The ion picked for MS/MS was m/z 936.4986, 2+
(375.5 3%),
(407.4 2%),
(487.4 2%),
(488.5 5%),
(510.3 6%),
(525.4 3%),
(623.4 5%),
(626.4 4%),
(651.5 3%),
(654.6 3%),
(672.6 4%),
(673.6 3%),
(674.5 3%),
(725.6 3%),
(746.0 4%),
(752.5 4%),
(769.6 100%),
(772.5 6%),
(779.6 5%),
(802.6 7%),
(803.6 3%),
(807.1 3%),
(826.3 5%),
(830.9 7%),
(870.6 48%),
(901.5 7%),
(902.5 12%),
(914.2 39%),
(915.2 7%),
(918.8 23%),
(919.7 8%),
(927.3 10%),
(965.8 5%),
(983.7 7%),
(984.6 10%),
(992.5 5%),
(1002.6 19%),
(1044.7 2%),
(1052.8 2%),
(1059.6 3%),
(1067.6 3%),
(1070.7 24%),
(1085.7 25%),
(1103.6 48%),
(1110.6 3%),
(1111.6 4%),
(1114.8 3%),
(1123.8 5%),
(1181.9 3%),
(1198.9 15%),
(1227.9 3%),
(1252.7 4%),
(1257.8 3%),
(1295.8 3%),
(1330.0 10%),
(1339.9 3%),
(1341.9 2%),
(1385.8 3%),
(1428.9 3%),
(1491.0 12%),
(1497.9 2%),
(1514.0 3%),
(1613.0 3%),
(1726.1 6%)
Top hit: ALGSDVMQSLTPGQQVIK (0.99)
Modified residues: none
Formula: C80H138N22O27S
Bonds covered: 13 of 17
From protein: Signal recognition particle protein (ffh, A0A0H3K7R7)
Residues: 60-77
Taxon: Staphylococcus aureus
Neutral mass: 1870.983 Da
Order taken from the database: A1-S4, V16-I17
Identified fragments: 487.4 is y4; 672.6 is y6; 769.6 is y7; 870.6 is y8; 983.7 is y9; 1070.7 is y10; 1198.9 is y11; 1330.0 is y12; 1428.9 is y13; 772.5 is y14^2+; 674.5 is b7; 802.6 is b8; 1002.6 is b10; 1103.6 is b11; 1257.8 is b13; 1385.8 is b14; 1514.0 is b15; 1726.1 is b17; 752.5 is y7-NH3; 965.8 is y9-H2O; 1052.8 is y10-H2O; 525.4 is b6-H2O; 984.6 is b10-H2O; 1085.7 is b11-H2O; 803.6 is b8 iso1

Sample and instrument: Organism of origin: Staphylococcus aureus subsp. aureus str. Newman. Recorded for this sample: strain: Newman; material: cells; medium: chemically defined medium without methionine; treatment: methionine addition after methionine deprivation; dose: 10 mM methionine. For digestion, trypsin was used. Fragment masses are of low resolution, good to about 0.5 m/z.